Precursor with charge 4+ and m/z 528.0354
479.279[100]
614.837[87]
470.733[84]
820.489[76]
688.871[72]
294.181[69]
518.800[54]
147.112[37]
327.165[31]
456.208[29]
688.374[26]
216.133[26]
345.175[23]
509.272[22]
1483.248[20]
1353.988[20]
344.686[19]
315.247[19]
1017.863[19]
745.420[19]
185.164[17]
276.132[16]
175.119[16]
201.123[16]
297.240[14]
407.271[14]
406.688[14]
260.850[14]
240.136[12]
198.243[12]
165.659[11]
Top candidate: SKEFQLFSSPHGKDLLFK with an M+1 precursor
Estimated probability: 90%
Lower-ranked matches: n/a
Modified residues: none | Molecular formula: C99H150N24O27 | Cleavages seen: 9 of 17 | From protein: Serotransferrin (TF, P02787) | Position in protein: 298-315
Ions assigned: 147.112 = y1, 294.181 = y2, 407.271 = y3, 820.489 = y7, 479.279 = y8^2+, 614.837 = y11^2+, 688.374 = y12^2+, 216.133 = b2, 345.175 = b3, 518.800 = y9-18^2+, 327.165 = b3-18, 276.132 = FQ internal, 688.871 = y12^2+ 13C

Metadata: Sample from Homo sapiens. Sample details: material: urine; method: MStern blot, Q Exactive, 75 min gradient, DDA. The protein sample was treated with trypsin for digestion. The data were collected using HCD fragmentation.